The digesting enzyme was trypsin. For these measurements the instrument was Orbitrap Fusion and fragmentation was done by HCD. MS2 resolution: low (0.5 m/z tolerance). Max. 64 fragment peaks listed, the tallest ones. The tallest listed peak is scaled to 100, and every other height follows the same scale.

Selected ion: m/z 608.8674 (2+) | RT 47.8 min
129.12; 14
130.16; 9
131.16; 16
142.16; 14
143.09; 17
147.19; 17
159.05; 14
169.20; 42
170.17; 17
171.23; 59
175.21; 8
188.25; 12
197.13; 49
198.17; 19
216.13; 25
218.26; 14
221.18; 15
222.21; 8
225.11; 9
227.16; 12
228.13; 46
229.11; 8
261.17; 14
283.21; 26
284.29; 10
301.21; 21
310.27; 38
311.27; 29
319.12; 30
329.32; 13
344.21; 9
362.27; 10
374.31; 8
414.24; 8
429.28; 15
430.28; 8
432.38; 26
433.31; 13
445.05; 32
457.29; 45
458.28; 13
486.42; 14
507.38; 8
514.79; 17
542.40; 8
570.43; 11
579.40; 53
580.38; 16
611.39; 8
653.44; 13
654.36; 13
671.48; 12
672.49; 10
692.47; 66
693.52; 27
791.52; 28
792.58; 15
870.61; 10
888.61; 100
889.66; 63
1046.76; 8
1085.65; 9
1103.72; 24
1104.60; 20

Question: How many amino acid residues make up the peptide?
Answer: The peptide has 12 residues.

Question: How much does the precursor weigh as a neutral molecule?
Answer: 1215.720 Da, the result of (m/z minus 1.00728) times 2.

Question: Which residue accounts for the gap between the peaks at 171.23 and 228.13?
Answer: A difference of 56.90 is observed; it matches glycine (G), residue mass 57.02.

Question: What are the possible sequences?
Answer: LGGTPVIFLTAK
Probability correct: 99%
Competing matches: nothing close

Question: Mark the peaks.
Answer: 888.61 (y(8)) | 692.47 (y(6)) | 889.66 (y(8) iso1) | 171.23 (b(2)) | 579.40 (y(5)) | 228.13 (b(3)) | 445.05 (y(8)^2) | 319.12 (y(3)) | 791.52 (y(7)) | 693.52 (y(6) iso1) | 432.38 (y(4)) | 1103.72 (y(11)) | 301.21 (a(4) or y(3)-H2O) | 1104.60 (y(11) iso1) | 143.09 (a(2)) | 147.19 (y(1)) | 580.38 (y(5) iso1) | 792.58 (y(7) iso1) | 129.12 (y(1)-H2O) | 218.26 (y(2)) | 329.32 (b(4)) | 870.61 (y(8)-H2O or a(9)) | 1085.65 (y(11)-H2O) | 507.38 (b(6)-H2O) | 1046.76 (y(10)) | 414.24 (y(4)-H2O)